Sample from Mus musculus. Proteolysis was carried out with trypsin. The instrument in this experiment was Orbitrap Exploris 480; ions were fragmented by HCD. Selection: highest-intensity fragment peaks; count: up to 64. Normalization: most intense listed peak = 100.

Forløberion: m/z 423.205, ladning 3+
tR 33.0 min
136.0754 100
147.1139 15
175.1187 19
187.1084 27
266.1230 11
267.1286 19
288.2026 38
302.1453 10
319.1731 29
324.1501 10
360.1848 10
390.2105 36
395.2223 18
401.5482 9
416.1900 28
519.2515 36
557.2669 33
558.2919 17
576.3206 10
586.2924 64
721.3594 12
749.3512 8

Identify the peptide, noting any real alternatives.
RDSGLGYEASGR [firm, 99%]

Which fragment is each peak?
{"y1": 175.1187, "y3": 319.1731, "y4": 390.2105, "y5": 519.2515, "b4": 416.1900, "b6": 586.2924, "b7": 749.3512, "y3-NH3": 302.1453, "a7": 721.3594, "imm(Y)": 136.0754}

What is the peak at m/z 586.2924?
The peak at m/z 586.2924 belongs to b6, i.e. the first 6 residues (RDSGLG), charge 1+.

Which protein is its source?
LIM domain-containing protein 1 (Limd1, Q9QXD8), residues 306 to 317.